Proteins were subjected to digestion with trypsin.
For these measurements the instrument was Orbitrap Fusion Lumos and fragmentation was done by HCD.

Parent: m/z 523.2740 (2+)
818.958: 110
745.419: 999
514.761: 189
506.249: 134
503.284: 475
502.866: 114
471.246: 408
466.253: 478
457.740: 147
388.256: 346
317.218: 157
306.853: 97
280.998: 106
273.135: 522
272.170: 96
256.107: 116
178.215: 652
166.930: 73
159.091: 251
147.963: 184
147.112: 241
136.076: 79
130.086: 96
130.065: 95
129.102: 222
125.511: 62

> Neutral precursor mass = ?
It is 1044.533 Da, since (m/z − 1.00728) × 2 gives that value.

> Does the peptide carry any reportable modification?
Yes, the peptide is modified: a diglycine remnant of ubiquitin on K3.

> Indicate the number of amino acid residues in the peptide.
Its length is 8 residues.

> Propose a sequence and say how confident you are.
NWK(+114.04)DAGLK
Match confidence: almost certain, 99%

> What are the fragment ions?
129.102 -> y1-H2O; 130.086 -> y1-NH3; 147.112 -> y1; 159.091 -> imm W; 273.135 -> a2; 317.218 -> y3; 388.256 -> y4; 457.740 -> y7-NH3^2+; 466.253 -> y7^2+; 503.284 -> y5; 514.761 -> precursor-NH3^2+; 745.419 -> y6

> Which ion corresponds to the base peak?
The peak at m/z 745.419 is y6: the last 6 residues (KDAGLK), charge 1+.